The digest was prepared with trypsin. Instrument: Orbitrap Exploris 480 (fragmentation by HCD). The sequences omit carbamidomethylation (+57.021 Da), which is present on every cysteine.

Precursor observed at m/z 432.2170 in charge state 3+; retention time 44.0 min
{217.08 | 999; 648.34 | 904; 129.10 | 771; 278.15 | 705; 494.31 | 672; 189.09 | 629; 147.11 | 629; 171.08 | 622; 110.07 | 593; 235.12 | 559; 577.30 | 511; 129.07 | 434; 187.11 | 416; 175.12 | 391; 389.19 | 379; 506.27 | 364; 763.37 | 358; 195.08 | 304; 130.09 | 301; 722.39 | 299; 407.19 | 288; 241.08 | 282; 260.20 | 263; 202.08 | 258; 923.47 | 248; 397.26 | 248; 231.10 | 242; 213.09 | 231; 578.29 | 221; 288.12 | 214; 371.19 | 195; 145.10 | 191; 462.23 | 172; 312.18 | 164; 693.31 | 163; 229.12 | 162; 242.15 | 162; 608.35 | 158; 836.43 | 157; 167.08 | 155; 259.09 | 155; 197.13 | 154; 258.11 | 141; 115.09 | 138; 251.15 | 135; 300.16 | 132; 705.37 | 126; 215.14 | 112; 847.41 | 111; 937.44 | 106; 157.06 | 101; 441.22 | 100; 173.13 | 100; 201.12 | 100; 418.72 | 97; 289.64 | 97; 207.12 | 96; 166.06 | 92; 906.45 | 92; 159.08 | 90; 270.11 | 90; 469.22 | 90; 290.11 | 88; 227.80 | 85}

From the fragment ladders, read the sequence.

The precursor, m/z 432.2170 with charge state 3+, has neutral mass 1293.629 Da.

y ions: C-terminus first, starting mass water plus a proton (19.018):
y1 147.11: +128.09 = K
y2 260.20: +113.09 = L/I
y3 397.26: +137.06 = H
y4 494.31: +97.05 = P
y5 608.35: +114.04 = N
y6 722.39: +114.04 = N
y7 836.43: +114.04 = N
y8 923.47: +87.04 = S
How far from the last y ion to MH+? 371.17 = a gap (residues unknown)

Combined: {371.17}SNNNPHLK. These steps give only the mass of each gap. L = Leu or Ile.

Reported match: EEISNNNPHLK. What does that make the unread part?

371.17 Da is EEI, whose residues add up to 371.169.
Peptide mass: 1293.631 Da (calculated).

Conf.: confident
Fragment matches:
* 147.11 = y1 +K
* 260.20 = y2 +L
* 397.26 = y3 +H
* 494.31 = y4 +P
* 608.35 = y5 +N
* 722.39 = y6 +N
* 836.43 = y7 +N
* 418.72 = y7^2+
* 923.47 = y8 +S
* 462.23 = y8^2+
* 259.09 = b2 +EE
* 129.10 = y1-18
* 130.09 = y1-17
* 705.37 = y6-17
* 906.45 = y8-17
* 241.08 = b2-18
* 231.10 = a2
* 110.07 = immonium H
Probably mixed in: TDAAVEMK, charge 2, m/z 432.71; its peaks: b2 217.08, y2 278.15, b3 288.12, y3 407.19, y4 506.27, y5 577.30, y6 648.34, y7 763.37